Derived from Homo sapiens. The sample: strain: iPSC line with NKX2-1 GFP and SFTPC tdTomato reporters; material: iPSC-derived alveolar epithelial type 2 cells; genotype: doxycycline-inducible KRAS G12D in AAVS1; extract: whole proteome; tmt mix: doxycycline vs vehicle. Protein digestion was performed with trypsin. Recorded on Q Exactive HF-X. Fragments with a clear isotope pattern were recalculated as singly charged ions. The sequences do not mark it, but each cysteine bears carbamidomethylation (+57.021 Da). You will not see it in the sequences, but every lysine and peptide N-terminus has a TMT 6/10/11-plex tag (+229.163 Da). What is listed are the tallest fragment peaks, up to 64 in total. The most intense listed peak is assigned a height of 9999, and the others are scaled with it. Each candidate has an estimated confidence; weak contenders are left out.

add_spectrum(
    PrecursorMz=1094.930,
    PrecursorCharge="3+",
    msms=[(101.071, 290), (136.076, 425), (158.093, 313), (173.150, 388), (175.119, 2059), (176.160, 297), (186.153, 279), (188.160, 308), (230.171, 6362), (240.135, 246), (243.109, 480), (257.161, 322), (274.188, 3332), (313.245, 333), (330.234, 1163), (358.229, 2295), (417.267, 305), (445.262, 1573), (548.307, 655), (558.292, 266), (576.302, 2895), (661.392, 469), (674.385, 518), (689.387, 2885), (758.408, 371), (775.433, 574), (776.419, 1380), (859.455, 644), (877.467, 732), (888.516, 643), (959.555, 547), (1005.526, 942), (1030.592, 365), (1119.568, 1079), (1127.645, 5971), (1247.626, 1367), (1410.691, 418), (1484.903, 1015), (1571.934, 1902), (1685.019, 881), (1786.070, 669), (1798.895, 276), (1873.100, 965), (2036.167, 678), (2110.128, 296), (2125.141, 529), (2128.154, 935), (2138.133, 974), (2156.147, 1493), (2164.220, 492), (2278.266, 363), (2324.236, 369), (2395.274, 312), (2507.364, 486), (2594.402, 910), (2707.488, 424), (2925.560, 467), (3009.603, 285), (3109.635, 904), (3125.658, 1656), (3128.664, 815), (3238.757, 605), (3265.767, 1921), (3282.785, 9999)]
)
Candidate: QSMISTQNQYSTLSKPAALTGTLEVR
Probability correct: 0.99
Mods: only the fixed ones
Bonds covered: 22 of 25
Precursor neutral mass: 3281.768 Da
Residues the ladder does not order: G21-E24
Ion assignments: Imm-Q (101.071); Imm-Y (136.076); y(1)-NH3 (158.093); y(1) (175.119); intact tag (230.171); PAA internal (240.135); QN internal (243.109); y(2)-NH3 (257.161); y(2) (274.188); a(1) (330.234); b(1) (358.229); a(2) (417.267); b(2) (445.262); a(3) (548.307); b(3)-H2O (558.292); b(3) (576.302); a(4) (661.392); y(6) (674.385); b(4) (689.387); b(5)-H2O (758.408); y(7) (775.433); b(5) (776.419); b(6)-H2O (859.455); b(6) (877.467); y(8) (888.516); y(9) (959.555); b(7) (1005.526); y(10) (1030.592); b(8) (1119.568); y(11) (1127.645); b(9) (1247.626); b(10) (1410.691); y(12) (1484.903); y(13) (1571.934); y(14) (1685.019); y(15) (1786.070); b(14) (1798.895); y(16) (1873.100); y(17) (2036.167); a(15) (2128.154); b(15)-H2O (2138.133); b(15) (2156.147); y(18) (2164.220); y(19) (2278.266); b(17) (2324.236); b(18) (2395.274); y(21) (2507.364); y(22) (2594.402); y(23) (2707.488); y(25) (2925.560); b(24) (3009.603); parent (3282.785)